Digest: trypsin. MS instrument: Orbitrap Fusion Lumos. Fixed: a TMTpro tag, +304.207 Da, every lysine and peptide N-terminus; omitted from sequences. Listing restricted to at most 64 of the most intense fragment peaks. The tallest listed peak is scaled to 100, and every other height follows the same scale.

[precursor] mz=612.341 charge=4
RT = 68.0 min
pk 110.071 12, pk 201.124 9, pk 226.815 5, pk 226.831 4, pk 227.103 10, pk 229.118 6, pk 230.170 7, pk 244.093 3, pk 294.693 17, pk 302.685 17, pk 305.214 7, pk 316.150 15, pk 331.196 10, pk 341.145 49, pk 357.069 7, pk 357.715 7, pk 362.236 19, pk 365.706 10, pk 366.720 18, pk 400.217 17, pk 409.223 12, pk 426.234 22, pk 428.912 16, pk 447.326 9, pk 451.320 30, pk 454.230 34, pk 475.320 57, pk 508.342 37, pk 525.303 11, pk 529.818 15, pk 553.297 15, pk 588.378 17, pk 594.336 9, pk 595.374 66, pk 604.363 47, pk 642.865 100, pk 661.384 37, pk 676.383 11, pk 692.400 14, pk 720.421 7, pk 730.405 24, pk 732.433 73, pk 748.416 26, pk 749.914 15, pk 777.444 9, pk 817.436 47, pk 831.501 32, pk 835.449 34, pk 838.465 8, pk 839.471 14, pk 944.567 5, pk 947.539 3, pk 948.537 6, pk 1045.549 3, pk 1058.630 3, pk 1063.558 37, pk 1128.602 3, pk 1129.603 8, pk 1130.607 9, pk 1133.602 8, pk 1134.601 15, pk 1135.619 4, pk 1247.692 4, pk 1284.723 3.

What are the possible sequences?
GIEGSSLDVPENIVHSGK 99%

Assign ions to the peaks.
110.071  imm(H)
201.124  int SL
227.103  int PE
229.118  int LD
244.093  int EN
305.214  cleaved tag
316.150  int SLD
341.145  int PEN
357.715  y4-H2O++
362.236  b1
366.720  y4++
428.912  y9+++
447.326  a2
451.320  y1
454.230  int PENI
475.320  b2
508.342  y2
529.818  y7++
553.297  int PENIV
594.336  y8++
595.374  y3
604.363  b3
642.865  y9++
661.384  b4
692.400  y10++
720.421  a5
730.405  b5-H2O
732.433  y4
748.416  b5
749.914  y11++
817.436  b6-H2O
831.501  y5
835.449  b6
948.537  b7
1045.549  b8-H2O
1058.630  y7
1063.558  b8
1284.723  y9

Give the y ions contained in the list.
y1, y2, y3, y4, y5, y7, y8, y9, y10 and y11.

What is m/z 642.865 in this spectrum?
The annotation at m/z 642.865 is y9++, which stands for the last 9 residues (PENIVHSGK), charge 2+.

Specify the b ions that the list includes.
b1, b2, b3, b4, b5, b6, b7 and b8.

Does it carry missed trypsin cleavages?
It has none.